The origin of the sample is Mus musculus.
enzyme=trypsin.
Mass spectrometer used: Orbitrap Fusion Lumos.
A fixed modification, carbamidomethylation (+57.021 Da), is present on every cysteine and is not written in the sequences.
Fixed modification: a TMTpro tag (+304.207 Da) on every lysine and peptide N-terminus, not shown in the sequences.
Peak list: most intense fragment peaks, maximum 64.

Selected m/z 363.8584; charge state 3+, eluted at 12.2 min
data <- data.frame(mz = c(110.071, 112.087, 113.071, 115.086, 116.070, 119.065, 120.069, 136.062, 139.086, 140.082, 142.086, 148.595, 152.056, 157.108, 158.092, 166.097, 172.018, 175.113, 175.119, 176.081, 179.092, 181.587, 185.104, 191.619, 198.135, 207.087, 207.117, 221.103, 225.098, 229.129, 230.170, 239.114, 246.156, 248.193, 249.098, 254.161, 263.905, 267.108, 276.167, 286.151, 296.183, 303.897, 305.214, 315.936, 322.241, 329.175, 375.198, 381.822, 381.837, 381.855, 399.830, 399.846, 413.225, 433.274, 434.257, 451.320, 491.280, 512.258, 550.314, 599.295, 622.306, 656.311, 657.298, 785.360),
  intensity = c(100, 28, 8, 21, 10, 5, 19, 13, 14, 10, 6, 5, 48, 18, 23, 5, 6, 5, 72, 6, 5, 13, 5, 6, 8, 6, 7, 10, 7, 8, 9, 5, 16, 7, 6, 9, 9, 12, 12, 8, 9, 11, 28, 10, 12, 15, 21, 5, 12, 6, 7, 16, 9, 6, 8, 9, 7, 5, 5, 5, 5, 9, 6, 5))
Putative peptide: EGSHEAR
Confidence: almost certain, 99%
Elemental formula: C38[13C]7H73N13[15N]2O16 | Precursor mass error: -0.1 ppm | Bonds covered: 6 of 6 | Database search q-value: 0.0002 | Neutral mass: 1088.553 Da
Ions assigned: 110.071 H immonium, 112.087 R-NH3 immonium, 157.108 y1-H2O, 158.092 y1-NH3, 175.119 y1, 229.129 y2-NH3, 246.156 y2, 305.214 whole tag, 375.198 y3, 434.257 b1, 491.280 b2, 512.258 y4, 550.314 a3, 599.295 y5, 656.311 y6